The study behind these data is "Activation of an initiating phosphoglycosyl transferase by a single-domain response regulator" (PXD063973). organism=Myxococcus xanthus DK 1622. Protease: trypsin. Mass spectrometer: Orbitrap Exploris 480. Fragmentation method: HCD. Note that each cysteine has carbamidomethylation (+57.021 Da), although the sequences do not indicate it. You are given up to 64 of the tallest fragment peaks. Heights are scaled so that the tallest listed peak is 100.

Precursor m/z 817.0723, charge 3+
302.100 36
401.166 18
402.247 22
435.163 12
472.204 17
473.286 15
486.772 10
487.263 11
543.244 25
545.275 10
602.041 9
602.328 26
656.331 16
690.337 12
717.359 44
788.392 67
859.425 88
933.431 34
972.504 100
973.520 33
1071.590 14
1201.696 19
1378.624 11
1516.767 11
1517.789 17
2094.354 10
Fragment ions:
mz,ion
402.247,y4
473.286,y5 +A
602.328,y6 +E
717.359,y7 +D
788.392,y8 +A
859.425,y9 +A
972.504,y10 +L
1071.590,y11 +V
1516.767,y15
302.100,b3 +DGE
401.166,b4 +V
472.204,b5 +A
543.244,b6 +A
656.331,b7 +I
933.431,b9 +NY
1378.624,b13
545.275,int PSNFV
Assignment: DGEVAAINYPSNFVLAADEAGLGR
Certainty: firm, 99%
Other possibilities: none in contention
Modified residues: none; Precursor error: +1.2 ppm; Matched intensity: 81%; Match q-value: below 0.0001; Protein: [acyl-carrier-protein] S-malonyltransferase (fabD, Q1D5F1); Location: 166-189; Species: Myxococcus xanthus; Measured neutral mass: 2448.195 Da; Stretches of unproven order: D1-E3, N8-Y9, P10-F13, G21-R24